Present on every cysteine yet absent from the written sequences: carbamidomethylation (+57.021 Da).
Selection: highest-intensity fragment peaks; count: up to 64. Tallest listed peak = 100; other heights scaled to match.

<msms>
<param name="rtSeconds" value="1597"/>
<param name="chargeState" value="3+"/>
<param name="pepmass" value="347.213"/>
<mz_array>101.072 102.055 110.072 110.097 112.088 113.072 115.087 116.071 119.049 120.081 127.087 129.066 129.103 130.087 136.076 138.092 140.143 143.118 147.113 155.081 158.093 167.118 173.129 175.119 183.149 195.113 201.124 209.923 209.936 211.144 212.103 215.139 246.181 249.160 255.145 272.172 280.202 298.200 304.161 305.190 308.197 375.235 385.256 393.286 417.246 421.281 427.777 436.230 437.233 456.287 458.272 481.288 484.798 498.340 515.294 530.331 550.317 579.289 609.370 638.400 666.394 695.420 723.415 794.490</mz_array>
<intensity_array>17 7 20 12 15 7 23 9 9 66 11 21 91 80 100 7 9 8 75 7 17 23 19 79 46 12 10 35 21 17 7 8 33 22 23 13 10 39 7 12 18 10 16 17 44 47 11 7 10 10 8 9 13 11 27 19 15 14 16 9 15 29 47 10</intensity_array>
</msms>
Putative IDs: {"AGGPIRLEVK": "99%"}
Modifications: none
Chemical formula: C46H82N14O13
Matched intensity: 26%
Backbone bonds with an ion: 5 of 9
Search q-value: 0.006
Order not fixed by the main ion series: P4-E8
Annotated peaks:
y1 147.113
y2 246.181
y7(2+) 427.777
y8(2+) 456.287
y9(2+) 484.798
b2 129.066
y1-18 129.103
y1-17 130.087
a2 101.072
a3 158.093
E immonium 102.055
R-17 immonium 112.088

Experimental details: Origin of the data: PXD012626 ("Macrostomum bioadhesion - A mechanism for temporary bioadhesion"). Organism: Macrostomum lignano. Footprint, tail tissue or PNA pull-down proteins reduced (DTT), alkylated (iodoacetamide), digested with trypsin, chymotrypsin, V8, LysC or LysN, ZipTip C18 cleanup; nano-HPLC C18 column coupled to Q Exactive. Recorded for this sample: strain: DV1. The digestion used trypsin. These are HCD spectra acquired on Q Exactive.